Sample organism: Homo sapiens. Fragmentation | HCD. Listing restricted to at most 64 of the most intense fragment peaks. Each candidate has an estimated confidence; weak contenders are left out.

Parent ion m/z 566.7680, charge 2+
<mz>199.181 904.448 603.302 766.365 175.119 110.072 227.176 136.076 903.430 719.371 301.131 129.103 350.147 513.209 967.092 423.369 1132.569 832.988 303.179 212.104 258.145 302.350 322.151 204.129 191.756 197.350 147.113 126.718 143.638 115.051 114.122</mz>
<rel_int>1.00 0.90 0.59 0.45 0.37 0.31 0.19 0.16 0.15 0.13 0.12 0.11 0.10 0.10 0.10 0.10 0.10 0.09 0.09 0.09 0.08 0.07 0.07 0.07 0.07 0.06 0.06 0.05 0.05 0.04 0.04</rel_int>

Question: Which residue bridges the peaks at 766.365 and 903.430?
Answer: Gap of 137.065 observed, consistent with residue mass 137.059 for histidine (H).

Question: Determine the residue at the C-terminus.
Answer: Residue: arginine (R).

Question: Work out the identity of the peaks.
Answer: 175.119 -> y(1), 303.179 -> y(2), 603.302 -> y(4), 766.365 -> y(5), 903.430 -> y(6), 212.104 -> b(2)-H2O, 350.147 -> b(3)-NH3, 513.209 -> b(4)-NH3, 301.131 -> int HY, 110.072 -> imm. H, 136.076 -> imm. Y

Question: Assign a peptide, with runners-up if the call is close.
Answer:
1. QTHYYHQR: firm, 99%

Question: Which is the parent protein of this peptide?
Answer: Protein Smaug homolog 1 (SAMD4A, Q9UPU9), residues 173 to 180.

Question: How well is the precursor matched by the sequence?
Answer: The deviation from the calculated m/z of 566.7678 is +0.4 ppm.

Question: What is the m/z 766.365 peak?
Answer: m/z 766.365 is identified as y(5), representing the last 5 residues (YYHQR), charge 1+.

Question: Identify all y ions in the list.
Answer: y1, y2, y4, y5 and y6.